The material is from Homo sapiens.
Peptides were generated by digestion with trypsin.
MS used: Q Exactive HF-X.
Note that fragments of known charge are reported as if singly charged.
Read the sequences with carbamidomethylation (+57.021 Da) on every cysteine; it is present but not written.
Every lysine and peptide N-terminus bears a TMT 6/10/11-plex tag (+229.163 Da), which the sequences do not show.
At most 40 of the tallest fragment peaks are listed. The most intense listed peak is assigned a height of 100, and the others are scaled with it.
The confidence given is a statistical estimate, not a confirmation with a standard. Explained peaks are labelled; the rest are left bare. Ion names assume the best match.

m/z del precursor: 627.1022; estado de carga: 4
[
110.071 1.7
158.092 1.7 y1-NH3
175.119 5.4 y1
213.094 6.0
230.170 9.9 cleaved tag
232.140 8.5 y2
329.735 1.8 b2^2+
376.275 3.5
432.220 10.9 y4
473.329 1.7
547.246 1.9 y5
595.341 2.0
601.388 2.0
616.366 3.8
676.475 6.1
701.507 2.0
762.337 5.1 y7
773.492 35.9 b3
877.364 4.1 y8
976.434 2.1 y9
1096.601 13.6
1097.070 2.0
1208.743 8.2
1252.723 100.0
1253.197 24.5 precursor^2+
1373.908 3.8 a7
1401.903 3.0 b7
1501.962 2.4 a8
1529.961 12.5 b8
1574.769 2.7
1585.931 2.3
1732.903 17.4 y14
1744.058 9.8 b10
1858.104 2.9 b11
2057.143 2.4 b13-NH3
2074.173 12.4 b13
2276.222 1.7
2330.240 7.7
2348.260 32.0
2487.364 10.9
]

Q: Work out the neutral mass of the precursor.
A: M = (m/z − 1.00728) × 4 = 2504.380 Da.

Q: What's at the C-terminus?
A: The residue is arginine (R).

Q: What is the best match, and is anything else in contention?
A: AKN[+0.9840]GKTIQVDNTDAEGR
Posterior probability: 0.98

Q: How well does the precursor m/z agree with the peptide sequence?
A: The m/z calculates to 627.1024, so the error is -0.2 ppm.